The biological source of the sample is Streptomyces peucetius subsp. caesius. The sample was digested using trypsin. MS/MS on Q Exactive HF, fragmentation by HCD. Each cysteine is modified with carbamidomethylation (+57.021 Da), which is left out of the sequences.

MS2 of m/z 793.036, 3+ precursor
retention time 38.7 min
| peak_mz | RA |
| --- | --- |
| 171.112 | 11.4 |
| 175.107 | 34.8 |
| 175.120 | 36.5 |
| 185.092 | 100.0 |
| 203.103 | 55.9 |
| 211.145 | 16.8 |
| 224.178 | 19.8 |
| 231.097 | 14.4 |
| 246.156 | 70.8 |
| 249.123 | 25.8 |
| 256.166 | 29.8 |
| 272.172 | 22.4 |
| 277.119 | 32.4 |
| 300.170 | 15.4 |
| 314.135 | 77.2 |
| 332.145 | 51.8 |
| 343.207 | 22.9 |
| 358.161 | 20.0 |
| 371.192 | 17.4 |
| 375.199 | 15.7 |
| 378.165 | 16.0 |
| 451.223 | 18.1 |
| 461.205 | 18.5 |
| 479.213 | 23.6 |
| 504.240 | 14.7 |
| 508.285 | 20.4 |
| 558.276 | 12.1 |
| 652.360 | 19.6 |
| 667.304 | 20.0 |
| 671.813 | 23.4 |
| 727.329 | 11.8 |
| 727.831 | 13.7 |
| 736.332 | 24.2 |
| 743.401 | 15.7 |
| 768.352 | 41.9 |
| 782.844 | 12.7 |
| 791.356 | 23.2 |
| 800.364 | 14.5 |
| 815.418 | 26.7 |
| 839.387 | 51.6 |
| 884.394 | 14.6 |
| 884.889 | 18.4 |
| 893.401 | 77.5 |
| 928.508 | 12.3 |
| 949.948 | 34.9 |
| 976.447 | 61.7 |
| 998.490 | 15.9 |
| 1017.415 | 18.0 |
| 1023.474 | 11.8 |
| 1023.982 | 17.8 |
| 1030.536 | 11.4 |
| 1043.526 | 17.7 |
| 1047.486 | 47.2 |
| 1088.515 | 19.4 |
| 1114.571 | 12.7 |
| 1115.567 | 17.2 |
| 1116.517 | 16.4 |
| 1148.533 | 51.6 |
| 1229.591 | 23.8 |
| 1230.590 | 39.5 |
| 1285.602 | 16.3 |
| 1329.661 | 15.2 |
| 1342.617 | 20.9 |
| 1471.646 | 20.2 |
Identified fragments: a2 = 175.107, y1 = 175.120, b2-H2O = 185.092, b2 = 203.103, internal TE = 231.097, y2 = 246.156, internal EF-CO = 249.123, internal EF = 277.119, internal LW = 300.170, b3-H2O = 314.135, b3 = 332.145, y3 = 375.199, internal TEF = 378.165, a4 = 451.223, b4-H2O = 461.205, b4 = 479.213, y4 = 504.240, y5 = 667.304, y12^2 = 671.813, y13-H2O^2 = 727.329, y13-H2O^2+i = 727.831, y13^2 = 736.332, y6 = 768.352, y14-H2O^2 = 791.356, y14^2 = 800.364, y7 = 839.387, y15-H2O^2 = 884.394, y15-NH3^2 = 884.889, y15^2 = 893.401, y16^2 = 949.948, y8 = 976.447, y17^2 = 1023.474, y17^2+i = 1023.982, y9 = 1047.486, y10 = 1148.533, y11 = 1285.602, y12 = 1342.617, y13 = 1471.646
ID: TTEFLWQEGHTAHATYEEAR, confident
Mods: none
Chemical formula: C105H149N29O35
Share of listed intensity explained: 72%
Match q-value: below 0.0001
Order taken from the database: none